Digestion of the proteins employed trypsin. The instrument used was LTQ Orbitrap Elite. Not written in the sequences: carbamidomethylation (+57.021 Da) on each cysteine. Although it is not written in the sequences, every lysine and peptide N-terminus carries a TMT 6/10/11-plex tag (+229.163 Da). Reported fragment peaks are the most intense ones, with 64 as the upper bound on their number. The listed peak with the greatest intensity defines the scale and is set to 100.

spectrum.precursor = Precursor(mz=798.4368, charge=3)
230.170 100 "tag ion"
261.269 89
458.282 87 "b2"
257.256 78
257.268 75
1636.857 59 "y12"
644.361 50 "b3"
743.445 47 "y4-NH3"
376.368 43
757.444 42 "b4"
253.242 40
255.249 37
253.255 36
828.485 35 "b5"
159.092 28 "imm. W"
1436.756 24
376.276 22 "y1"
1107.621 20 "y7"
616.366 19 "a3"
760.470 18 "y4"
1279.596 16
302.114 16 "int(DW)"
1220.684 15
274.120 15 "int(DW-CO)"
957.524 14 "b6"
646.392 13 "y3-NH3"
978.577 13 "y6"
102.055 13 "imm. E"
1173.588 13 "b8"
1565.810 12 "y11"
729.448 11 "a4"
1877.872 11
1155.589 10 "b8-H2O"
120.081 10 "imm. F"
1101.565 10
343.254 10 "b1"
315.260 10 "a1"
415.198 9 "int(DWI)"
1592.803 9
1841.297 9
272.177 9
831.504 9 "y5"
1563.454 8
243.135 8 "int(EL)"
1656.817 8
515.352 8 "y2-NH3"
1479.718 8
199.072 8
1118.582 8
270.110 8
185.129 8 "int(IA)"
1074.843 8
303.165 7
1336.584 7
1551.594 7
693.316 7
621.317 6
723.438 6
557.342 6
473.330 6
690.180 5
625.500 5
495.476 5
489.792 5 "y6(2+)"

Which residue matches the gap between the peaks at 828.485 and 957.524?
The gap equals 129.039 and corresponds to glutamate (E), which has a residue mass of 129.043.

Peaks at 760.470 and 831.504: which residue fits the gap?
The two peaks differ by 71.034; this matches alanine (A), residue mass 71.037.

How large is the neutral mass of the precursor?
By the relation M = (m/z − 1.00728) × 3, M is 2392.289 Da.

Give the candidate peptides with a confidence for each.
LDWIAESELEFAPMRK (0.99)

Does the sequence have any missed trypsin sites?
No cut occurred after R15, so the count is 1.

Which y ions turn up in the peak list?
y1, y4, y5, y6, y7, y11 and y12.